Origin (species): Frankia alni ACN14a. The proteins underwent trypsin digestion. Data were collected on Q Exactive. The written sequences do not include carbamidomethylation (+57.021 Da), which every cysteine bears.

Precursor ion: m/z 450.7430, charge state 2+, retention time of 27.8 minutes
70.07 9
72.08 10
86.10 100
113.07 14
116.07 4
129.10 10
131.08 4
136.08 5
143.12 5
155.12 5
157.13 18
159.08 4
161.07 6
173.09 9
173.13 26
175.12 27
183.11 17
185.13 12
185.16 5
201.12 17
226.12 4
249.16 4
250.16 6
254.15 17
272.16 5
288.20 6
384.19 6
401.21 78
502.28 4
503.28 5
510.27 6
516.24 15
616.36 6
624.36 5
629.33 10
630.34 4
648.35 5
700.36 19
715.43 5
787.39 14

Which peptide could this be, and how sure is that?
LSALDPER
Confidence: 99%

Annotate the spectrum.
imm(P) (70.07), imm(L/I) (86.10), int. SA-CO (131.08), int. AL-CO (157.13), int. SA (159.08), a2 (173.13), y1 (175.12), b2-H2O (183.11), int. AL (185.13), b2 (201.12), b3-H2O (254.15), b3 (272.16), y3-NH3 (384.19), y3 (401.21), y4 (516.24), y5 (629.33), y6 (700.36), y7 (787.39)

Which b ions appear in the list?
b2 and b3.

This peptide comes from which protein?
Oxidoreductase (FRAAL3017, Q0RLE3), residues 113 to 120.

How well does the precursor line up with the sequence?
Error in ppm: +0.2 (calculated m/z 450.7429).